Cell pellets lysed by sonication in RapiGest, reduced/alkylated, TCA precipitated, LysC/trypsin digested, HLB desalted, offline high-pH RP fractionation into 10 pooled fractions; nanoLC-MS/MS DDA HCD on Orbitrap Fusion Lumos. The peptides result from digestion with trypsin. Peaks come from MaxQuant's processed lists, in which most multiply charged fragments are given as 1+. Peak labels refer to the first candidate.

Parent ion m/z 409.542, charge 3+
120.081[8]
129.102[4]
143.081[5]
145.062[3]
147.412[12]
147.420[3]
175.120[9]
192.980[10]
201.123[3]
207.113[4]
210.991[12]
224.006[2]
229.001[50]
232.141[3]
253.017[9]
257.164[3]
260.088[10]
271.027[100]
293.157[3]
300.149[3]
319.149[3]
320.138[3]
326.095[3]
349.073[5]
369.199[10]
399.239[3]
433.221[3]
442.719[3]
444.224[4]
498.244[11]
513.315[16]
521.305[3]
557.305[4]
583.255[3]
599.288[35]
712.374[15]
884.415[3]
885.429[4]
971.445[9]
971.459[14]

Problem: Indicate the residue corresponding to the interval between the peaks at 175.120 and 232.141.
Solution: A gap of 57.021 fits glycine (G), residue mass 57.021.

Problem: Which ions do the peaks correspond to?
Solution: y1 +R at 175.120, y2 +G at 232.141, y3 +H at 369.199, y4 +E at 498.244, y5 +T at 599.288, y5^2 at 300.149, y6 +L at 712.374, y8 +GD at 884.415, y8^2 at 442.719, y9 +S at 971.459, b2 +AA at 143.081, int(SGD) at 260.088

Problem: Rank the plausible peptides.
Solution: AALSGDLTEHGR - 99%

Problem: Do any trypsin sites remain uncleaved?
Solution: None were missed.

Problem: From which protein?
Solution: Neurotactin (LOC113508235, A0A7E5X1F7, Trichoplusia ni), residues 53 to 64.